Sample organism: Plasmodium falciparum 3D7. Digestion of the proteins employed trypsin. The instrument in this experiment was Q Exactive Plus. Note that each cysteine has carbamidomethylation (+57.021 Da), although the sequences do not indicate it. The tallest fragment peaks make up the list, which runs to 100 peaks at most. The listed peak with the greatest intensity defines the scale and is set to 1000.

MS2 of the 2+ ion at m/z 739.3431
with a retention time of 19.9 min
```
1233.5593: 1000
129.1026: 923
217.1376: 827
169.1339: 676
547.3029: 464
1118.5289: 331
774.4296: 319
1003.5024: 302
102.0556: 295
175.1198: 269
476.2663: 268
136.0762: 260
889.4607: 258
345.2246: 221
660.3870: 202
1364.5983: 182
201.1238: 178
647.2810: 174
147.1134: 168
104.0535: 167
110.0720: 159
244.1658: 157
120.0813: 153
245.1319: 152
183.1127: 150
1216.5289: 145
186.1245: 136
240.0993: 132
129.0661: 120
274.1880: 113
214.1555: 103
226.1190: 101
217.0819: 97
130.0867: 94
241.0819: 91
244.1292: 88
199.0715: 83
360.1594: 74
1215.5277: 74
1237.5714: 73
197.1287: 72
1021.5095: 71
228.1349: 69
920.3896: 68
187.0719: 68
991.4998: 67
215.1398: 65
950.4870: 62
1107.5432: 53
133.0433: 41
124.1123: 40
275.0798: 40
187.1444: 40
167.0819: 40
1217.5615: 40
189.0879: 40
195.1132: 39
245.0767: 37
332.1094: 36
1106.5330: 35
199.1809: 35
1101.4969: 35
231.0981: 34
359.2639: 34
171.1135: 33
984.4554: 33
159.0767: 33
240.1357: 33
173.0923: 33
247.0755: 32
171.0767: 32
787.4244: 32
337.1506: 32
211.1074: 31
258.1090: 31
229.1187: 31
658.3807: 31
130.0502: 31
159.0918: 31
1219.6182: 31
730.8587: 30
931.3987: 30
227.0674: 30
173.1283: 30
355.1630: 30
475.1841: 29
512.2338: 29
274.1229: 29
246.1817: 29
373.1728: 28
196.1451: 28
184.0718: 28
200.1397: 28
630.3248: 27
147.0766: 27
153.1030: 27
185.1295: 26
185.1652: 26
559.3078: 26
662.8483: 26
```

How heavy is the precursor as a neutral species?
The neutral mass is 1476.672 Da, from (m/z − 1.00728) × 2.

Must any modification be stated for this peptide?
No modifications to list.

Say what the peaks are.
175.1198  y1 +R
274.1880  y2 +V
345.2246  y3 +A
476.2663  y4 +M
547.3029  y5 +A
660.3870  y6 +L
774.4296  y7 +N
889.4607  y8 +D
1003.5024  y9 +N
1118.5289  y10 +D
1233.5593  y11 +D
1364.5983  y12 +M
245.1319  b2 +IM
360.1594  b3 +D
475.1841  b4 +D
1101.4969  y10-NH3
1216.5289  y11-NH3
217.1376  a2
171.1135  AV internal
185.1295  LA internal
200.1397  NL-CO internal
228.1349  NL internal
247.0755  MD internal
274.1229  AMA internal
104.0535  imm(M)

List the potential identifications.
IMDDNDNLAMAVR (99%)

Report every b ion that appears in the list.
b2, b3 and b4.

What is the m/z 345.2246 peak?
m/z 345.2246 represents y3, namely the last 3 residues (AVR), charge 1+.

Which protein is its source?
ATP synthase-associated protein, putative (PF3D7_0107400, Q8I267), residues 121 to 133.

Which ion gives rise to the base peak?
m/z: 1233.5593 | Ion: y11 | Description: the last 11 residues (DDNDNLAMAVR), charge 1+